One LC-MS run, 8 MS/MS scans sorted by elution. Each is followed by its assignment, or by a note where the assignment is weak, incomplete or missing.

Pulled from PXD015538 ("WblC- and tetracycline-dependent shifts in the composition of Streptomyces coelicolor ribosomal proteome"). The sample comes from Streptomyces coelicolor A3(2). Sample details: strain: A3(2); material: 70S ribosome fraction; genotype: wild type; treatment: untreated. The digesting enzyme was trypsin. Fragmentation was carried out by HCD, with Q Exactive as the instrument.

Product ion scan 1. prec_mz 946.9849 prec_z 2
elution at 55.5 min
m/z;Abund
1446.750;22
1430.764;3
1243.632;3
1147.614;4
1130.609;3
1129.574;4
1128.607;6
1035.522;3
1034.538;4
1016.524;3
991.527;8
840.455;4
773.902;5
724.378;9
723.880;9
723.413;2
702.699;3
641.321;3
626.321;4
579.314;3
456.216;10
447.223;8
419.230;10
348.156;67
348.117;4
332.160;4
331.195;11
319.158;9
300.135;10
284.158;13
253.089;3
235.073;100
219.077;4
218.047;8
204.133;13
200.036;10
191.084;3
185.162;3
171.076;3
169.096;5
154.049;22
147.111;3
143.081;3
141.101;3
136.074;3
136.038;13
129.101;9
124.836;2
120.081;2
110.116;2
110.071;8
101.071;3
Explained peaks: 147.111 -> y1 | 204.133 -> y2 | 319.158 -> y3 | 456.216 -> y4 | 626.321 -> y6 | 840.455 -> y8 | 1034.538 -> y10 | 1147.614 -> y11 | 1446.750 -> y14 | 723.880 -> y14 2+ | 235.073 -> b2 | 348.156 -> b3 | 447.223 -> b4 | 129.101 -> y1-H2O | 1016.524 -> y10-H2O | 171.076 -> b2-CH4SO | 284.158 -> b3-CH4SO | 419.230 -> a4 | 141.101 -> PA-CO internal | 169.096 -> PA internal | 300.135 -> PAM internal | 110.071 -> imm(H) | 724.378 -> y14 2+ M+1
Suggested sequence: SM(ox)IVPAMLGHTIAVHN(deam)GK
Estimated probability: 99%
Molecular formula: C82H137N23O24S2
Mass error: -5.1 ppm
Taxon: Streptomyces coelicolor
Neutral mass: 1891.955 Da

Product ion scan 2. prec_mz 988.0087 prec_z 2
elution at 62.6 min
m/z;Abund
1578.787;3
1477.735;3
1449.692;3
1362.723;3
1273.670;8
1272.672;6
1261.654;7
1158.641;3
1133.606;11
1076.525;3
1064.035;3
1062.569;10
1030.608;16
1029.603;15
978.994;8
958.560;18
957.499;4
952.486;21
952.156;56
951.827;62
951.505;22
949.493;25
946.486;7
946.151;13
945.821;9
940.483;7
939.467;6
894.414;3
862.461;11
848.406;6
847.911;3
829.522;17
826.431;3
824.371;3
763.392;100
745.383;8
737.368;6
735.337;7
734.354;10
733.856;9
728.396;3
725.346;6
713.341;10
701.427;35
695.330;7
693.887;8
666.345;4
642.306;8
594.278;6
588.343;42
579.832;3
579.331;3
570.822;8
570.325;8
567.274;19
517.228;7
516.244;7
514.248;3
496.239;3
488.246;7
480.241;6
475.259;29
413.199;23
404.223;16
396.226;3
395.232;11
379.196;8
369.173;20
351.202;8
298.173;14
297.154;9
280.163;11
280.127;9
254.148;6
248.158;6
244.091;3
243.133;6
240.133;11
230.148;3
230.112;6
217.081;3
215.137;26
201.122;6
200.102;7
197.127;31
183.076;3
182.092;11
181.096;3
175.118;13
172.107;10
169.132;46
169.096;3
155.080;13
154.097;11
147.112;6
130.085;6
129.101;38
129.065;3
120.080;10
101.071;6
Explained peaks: 147.112 -> y1 | 248.158 -> y2 | 395.232 -> y3 | 567.274 -> y5 | 666.345 -> y6 | 763.392 -> y7 | 862.461 -> y8 | 949.493 -> y9 | 1062.569 -> y10 | 1133.606 -> y11 | 1261.654 -> y13 | 1362.723 -> y14 | 1477.735 -> y15 | 1578.787 -> y16 | 200.102 -> b2 | 297.154 -> b3 | 396.226 -> b4 | 713.341 -> b7 | 129.101 -> y1-H2O | 130.085 -> y1-NH3 | 230.148 -> y2-H2O | 745.383 -> y7-H2O | 182.092 -> b2-H2O | 183.076 -> b2-NH3 | 280.127 -> b3-NH3 | 379.196 -> b4-NH3 | 480.241 -> b5-NH3 | 594.278 -> b6-H2O | 695.330 -> b7-H2O | 824.371 -> b9-NH3 | 894.414 -> b10-H2O | 101.071 -> a1 | 172.107 -> a2 | 978.994 -> p-NH3 2+ | 230.112 -> TGA internal | 254.148 -> PVG internal | 280.163 -> PVT-H2O internal | 298.173 -> PVT internal | 369.173 -> PVGD internal | 413.199 -> PVTD internal | 514.248 -> PVTDT internal | 516.244 -> PVGDF internal | 120.080 -> imm(F)
Suggested sequence: QAPVTDTGAAISVPVGDFTK as its M+1 isotope
Estimated probability: 99%
Molecular formula: C87H140N22O30
Taxon: Streptomyces coelicolor
Neutral mass: 1974.003 Da (M+1 peak)

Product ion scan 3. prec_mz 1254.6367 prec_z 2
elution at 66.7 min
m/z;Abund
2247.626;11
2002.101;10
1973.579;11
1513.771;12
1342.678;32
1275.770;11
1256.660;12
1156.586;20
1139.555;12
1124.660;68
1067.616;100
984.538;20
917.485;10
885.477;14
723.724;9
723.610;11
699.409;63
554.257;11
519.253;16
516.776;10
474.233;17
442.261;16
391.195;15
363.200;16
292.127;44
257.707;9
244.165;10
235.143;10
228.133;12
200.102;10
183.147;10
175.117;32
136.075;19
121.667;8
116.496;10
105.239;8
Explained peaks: 175.117 -> y1 | 699.409 -> y6 | 885.477 -> y8 | 984.538 -> y9 | 1156.586 -> y11 | 1342.678 -> y13 | 228.133 -> b2 | 519.253 -> b5 | 1139.555 -> y11-NH3 | 292.127 -> AGY internal | 391.195 -> AGYV internal | 136.075 -> imm(Y)
Suggested sequence: VQAGYVYVDGLSVGDVGEPALKDR as its M+1 isotope
Estimated probability: 90%
Molecular formula: C111H175N29O37
Taxon: Streptomyces coelicolor
Neutral mass: 2507.259 Da (M+1 peak)

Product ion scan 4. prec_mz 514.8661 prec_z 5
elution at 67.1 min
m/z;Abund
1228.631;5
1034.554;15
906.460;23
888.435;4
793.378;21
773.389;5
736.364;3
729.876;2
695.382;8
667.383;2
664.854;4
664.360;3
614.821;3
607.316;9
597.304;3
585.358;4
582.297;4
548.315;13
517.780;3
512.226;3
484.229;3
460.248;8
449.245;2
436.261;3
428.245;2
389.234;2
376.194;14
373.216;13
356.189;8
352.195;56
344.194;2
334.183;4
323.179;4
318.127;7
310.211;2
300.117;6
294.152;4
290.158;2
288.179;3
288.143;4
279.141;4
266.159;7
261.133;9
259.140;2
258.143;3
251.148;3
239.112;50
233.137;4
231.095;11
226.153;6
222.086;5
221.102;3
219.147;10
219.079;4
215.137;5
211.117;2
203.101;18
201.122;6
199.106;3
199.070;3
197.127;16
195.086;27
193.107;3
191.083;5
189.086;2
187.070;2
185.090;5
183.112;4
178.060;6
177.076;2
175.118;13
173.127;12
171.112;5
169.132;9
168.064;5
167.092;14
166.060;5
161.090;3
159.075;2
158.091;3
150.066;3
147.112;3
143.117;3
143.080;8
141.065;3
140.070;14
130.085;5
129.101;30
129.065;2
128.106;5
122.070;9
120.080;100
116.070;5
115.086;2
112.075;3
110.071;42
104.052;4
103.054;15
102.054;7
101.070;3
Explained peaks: 175.118 -> y1 | 373.216 -> y3 | 460.248 -> y4 | 607.316 -> y5 | 736.364 -> y6 | 793.378 -> y7 | 906.460 -> y8 | 1034.554 -> y9 | 517.780 -> y9 2+ | 1228.631 -> y11 | 614.821 -> y11 2+ | 664.360 -> y12 2+ | 729.876 -> y13 2+ | 773.389 -> y14 2+ | 888.435 -> y16 2+ | 239.112 -> b2 | 352.195 -> b3 | 449.245 -> b4 | 548.315 -> b5 | 695.382 -> b6 | 158.091 -> y1-NH3 | 259.140 -> y2-NH3 | 356.189 -> y3-NH3 | 221.102 -> b2-H2O | 334.183 -> b3-H2O | 211.117 -> a2 | 667.383 -> a6 | 143.117 -> LG-CO internal | 159.075 -> GE-CO internal | 167.092 -> GH-CO internal | 169.132 -> PV-CO internal | 171.112 -> LG internal | 173.127 -> VT-CO internal | 183.112 -> VT-H2O internal | 185.090 -> SP internal | 187.070 -> GE internal | 191.083 -> SM-CO internal | 195.086 -> GH internal | 197.127 -> PV internal | 199.106 -> PT internal | 201.122 -> VT internal | 203.101 -> TE-CO internal | 219.079 -> SM internal | 231.095 -> TE internal | 251.148 -> HI internal | 266.159 -> HK internal | 294.152 -> VGH internal | 300.117 -> TES-H2O internal | 310.211 -> IPV internal | 318.127 -> TES internal | 323.179 -> GHK internal | 344.194 -> PVF internal | 428.245 -> KLGE internal | 436.261 -> GHKL internal | 102.054 -> imm(E) | 104.052 -> imm(M) | 110.071 -> imm(H) | 120.080 -> imm(F)
Suggested sequence: THIPVFVTESMVGHKLGEFSPTR as its M+1 isotope
Estimated probability: 99%
Molecular formula: C116H181N31O33S
Taxon: Streptomyces coelicolor
Neutral mass: 2569.294 Da (M+1 peak)

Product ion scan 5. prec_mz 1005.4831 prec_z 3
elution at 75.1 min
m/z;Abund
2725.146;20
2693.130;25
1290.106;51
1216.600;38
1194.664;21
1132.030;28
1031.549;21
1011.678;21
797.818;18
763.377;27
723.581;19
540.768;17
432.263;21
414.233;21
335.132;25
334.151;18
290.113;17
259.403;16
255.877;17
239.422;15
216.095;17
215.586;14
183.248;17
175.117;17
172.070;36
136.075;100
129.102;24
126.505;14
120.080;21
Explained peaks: 175.117 -> y1 | 432.263 -> y3 | 1031.549 -> y8 | 763.377 -> y12 2+ | 172.070 -> b2 | 335.132 -> b3 | 120.080 -> imm(F) | 136.075 -> imm(Y)
Suggested sequence: GNYTFGLTEQVMFHEIDQDKIDRTR as its M+1 isotope
Estimated probability: 75%
Not ruled out: GNYTFGLTEQ(deam)VMFHEIDQDKIDRTR (prob. 15%)
The extra dalton could be deamidation or an isotope peak.
Taxon: Streptomyces coelicolor
Neutral mass: 3013.427 Da (M+1 peak)

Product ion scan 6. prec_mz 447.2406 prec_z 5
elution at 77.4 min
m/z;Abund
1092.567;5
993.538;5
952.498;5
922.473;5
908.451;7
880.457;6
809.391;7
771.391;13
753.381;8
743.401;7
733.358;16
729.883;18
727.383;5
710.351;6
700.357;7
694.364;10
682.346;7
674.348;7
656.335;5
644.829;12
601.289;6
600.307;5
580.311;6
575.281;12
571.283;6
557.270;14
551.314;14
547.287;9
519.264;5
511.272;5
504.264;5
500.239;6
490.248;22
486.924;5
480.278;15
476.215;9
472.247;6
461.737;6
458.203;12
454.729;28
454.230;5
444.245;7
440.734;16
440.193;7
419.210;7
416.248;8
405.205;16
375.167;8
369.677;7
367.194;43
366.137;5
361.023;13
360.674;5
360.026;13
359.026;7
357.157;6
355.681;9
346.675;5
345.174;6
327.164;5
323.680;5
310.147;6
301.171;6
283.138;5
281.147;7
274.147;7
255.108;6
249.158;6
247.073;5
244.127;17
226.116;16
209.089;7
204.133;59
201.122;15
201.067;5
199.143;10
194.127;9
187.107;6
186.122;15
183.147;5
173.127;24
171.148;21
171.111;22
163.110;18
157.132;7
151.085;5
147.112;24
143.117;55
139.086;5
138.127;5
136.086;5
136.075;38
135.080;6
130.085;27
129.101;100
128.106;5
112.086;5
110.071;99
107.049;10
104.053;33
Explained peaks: 147.112 -> y1 | 204.133 -> y2 | 367.194 -> y3 | 480.278 -> y4 | 551.314 -> y5 | 580.311 -> y10 2+ | 644.829 -> y11 2+ | 694.364 -> y12 2+ | 729.883 -> y13 2+ | 486.924 -> y13 3+ | 247.073 -> b2 | 375.167 -> b3 | 476.215 -> b4 | 575.281 -> b5 | 674.348 -> b6 | 129.101 -> y1-H2O | 130.085 -> y1-NH3 | 186.122 -> y2-H2O | 187.107 -> y2-NH3 | 357.157 -> b3-H2O | 458.203 -> b4-H2O | 557.270 -> b5-H2O | 656.335 -> b6-H2O | 547.287 -> a5 | 310.147 -> THA internal | 327.164 -> DKT-H2O internal | 345.174 -> DKT internal | 444.245 -> DKTV internal | 472.247 -> DRVT internal | 500.239 -> VEDR internal | 104.053 -> imm(M) | 110.071 -> imm(H) | 112.086 -> imm(R-NH3) | 136.075 -> imm(Y)
Suggested sequence: MDKTVVVAVEDRVTHALYGK as its M+1 isotope
Estimated probability: 99%
Molecular formula: C98H163N27O30S
Taxon: Streptomyces coelicolor
Neutral mass: 2231.167 Da (M+1 peak)

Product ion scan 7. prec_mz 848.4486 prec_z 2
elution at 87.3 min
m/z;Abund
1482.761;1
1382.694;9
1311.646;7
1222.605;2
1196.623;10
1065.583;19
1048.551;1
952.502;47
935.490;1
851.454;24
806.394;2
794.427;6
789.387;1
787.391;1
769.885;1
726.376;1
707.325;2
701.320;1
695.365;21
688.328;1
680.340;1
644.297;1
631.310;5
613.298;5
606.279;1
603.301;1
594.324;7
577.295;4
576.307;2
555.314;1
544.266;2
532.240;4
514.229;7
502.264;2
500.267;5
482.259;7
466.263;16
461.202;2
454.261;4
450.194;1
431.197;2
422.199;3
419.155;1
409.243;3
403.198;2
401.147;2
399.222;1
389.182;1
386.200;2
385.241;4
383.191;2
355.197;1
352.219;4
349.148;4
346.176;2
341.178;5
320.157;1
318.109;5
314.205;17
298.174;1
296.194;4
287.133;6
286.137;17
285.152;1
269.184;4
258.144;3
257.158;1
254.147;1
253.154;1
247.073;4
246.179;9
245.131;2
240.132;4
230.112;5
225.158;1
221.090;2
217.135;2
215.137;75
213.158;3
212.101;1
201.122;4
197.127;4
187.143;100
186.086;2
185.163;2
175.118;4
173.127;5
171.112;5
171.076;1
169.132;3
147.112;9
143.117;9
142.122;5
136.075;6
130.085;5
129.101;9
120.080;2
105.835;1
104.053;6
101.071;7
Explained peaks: 147.112 -> y1 | 246.179 -> y2 | 409.243 -> y3 | 466.263 -> y4 | 594.324 -> y5 | 695.365 -> y6 | 794.427 -> y7 | 851.454 -> y8 | 952.502 -> y9 | 1065.583 -> y10 | 1196.623 -> y11 | 1311.646 -> y12 | 1382.694 -> y13 | 215.137 -> b2 | 314.205 -> b3 | 385.241 -> b4 | 500.267 -> b5 | 631.310 -> b6 | 129.101 -> y1-H2O | 130.085 -> y1-NH3 | 577.295 -> y5-NH3 | 1048.551 -> y10-NH3 | 197.127 -> b2-H2O | 296.194 -> b3-H2O | 482.259 -> b5-H2O | 613.298 -> b6-H2O | 726.376 -> b7-H2O | 187.143 -> a2 | 143.117 -> VA-CO internal | 171.112 -> VA internal | 173.127 -> VT-CO internal | 185.163 -> LV-CO internal | 186.086 -> QG internal | 201.122 -> VT internal | 212.101 -> TQ-H2O internal | 213.158 -> LV internal | 217.135 -> MI-CO internal | 221.090 -> GY internal | 230.112 -> TQ internal | 240.132 -> TGV-H2O internal | 245.131 -> MI internal | 247.073 -> N(deam)M internal | 258.144 -> TGV internal | 286.137 -> VAN(deam) internal | 287.133 -> TQG internal | 318.109 -> AN(deam)M internal | 320.157 -> GYV internal | 346.176 -> MIT internal | 349.148 -> QGY internal | 386.200 -> GVTQ internal | 399.222 -> LVAN(deam) internal | 403.198 -> MITG internal | 450.194 -> TQGY internal | 461.202 -> N(deam)MIT internal | 101.071 -> imm(Q) | 104.053 -> imm(M) | 136.075 -> imm(Y)
Suggested sequence: TLVAN(deam)MITGVTQGYVK
Estimated probability: 99%
Molecular formula: C75H126N18O24S
Mass error: -5.1 ppm
Taxon: Streptomyces coelicolor
Neutral mass: 1694.883 Da

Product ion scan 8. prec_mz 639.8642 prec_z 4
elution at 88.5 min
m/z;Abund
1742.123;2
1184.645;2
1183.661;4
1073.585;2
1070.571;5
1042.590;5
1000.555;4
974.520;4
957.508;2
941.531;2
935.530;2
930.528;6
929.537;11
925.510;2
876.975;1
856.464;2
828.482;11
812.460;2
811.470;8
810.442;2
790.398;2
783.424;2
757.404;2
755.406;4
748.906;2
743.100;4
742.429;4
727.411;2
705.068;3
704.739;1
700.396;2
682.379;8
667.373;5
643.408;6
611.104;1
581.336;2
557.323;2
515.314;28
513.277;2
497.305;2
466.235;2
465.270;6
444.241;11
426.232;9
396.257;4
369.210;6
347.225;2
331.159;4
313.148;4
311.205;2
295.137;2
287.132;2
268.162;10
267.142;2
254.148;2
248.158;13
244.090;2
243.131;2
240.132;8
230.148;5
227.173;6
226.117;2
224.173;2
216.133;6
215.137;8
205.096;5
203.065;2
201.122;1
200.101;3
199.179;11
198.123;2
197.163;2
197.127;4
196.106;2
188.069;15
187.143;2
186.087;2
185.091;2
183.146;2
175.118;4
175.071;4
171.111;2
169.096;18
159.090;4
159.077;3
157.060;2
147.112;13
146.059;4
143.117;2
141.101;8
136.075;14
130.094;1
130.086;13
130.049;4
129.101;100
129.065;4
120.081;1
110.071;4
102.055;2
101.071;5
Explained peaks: 147.112 -> y1 | 248.158 -> y2 | 347.225 -> y3 | 515.314 -> y5 | 643.408 -> y6 | 215.137 -> y6 3+ | 828.482 -> y8 | 929.537 -> y9 | 465.270 -> y9 2+ | 581.336 -> y16 3+ | 935.530 -> y18 2+ | 704.739 -> y20 3+ | 742.429 -> y21 3+ | 203.065 -> b2 | 331.159 -> b3 | 444.241 -> b4 | 557.323 -> b5 | 757.404 -> b14 2+ | 129.101 -> y1-H2O | 130.086 -> y1-NH3 | 230.148 -> y2-H2O | 201.122 -> y4-NH3 2+ | 497.305 -> y5-H2O | 811.470 -> y8-NH3 | 313.148 -> b3-H2O | 426.232 -> b4-H2O | 748.906 -> b14-NH3 2+ | 175.071 -> a2 | 268.162 -> PAV internal | 287.132 -> TGQ internal | 369.210 -> PAVT internal | 396.257 -> KPAV internal | 101.071 -> imm(Q) | 102.055 -> imm(E) | 705.068 -> y20 3+ M+1
Suggested sequence: DSKLIEGAIRDLTTITGQKPAVTK as its M+1 isotope
Estimated probability: 99%
Molecular formula: C111H195N31O37
Taxon: Streptomyces coelicolor
Neutral mass: 2555.428 Da (M+1 peak)